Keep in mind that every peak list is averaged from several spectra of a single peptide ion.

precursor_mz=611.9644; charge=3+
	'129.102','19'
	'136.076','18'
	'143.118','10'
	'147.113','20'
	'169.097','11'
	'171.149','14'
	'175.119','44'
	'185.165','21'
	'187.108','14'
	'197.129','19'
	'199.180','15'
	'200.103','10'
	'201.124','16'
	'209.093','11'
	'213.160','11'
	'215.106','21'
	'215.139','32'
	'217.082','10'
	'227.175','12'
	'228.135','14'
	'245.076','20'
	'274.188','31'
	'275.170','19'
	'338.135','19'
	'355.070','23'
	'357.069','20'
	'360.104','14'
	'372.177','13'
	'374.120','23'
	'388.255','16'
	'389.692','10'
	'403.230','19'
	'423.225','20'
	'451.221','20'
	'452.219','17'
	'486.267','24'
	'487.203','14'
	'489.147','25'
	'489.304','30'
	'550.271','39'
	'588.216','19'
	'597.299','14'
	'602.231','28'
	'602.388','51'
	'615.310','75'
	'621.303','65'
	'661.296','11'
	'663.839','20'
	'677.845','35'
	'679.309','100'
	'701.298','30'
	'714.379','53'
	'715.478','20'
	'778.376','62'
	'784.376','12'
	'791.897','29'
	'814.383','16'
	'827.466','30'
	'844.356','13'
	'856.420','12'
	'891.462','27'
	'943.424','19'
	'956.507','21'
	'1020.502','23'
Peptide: VDDEELLELVEM[Oxidation]EVR (firm, 99%)
Theoretical neutral mass: 1832.8714 Da; Intensity explained: 49%; Cleavages seen: 10 of 14; Order not fixed by the main ion series: V1-E5
Annotation: [(175.119, "y1"), (187.108, "a2"), (274.188, "y2"), (360.104, "internal DDE"), (372.177, "internal EEL"), (374.120, "internal DEE"), (389.692, "y6^2"), (403.230, "y3"), (486.267, "y4-CH4SO"), (487.203, "internal DEEL"), (489.147, "internal DDEE"), (550.271, "y4"), (588.216, "b5"), (615.310, "y5-CH4SO"), (661.296, "y5-H2O"), (679.309, "y5"), (701.298, "b6"), (714.379, "y6-CH4SO"), (778.376, "y6"), (814.383, "b7"), (827.466, "y7-CH4SO"), (891.462, "y7"), (943.424, "b8"), (956.507, "y8-CH4SO"), (1020.502, "y8")]

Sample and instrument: Taxonomy: Escherichia coli. Precursors were fragmented using HCD.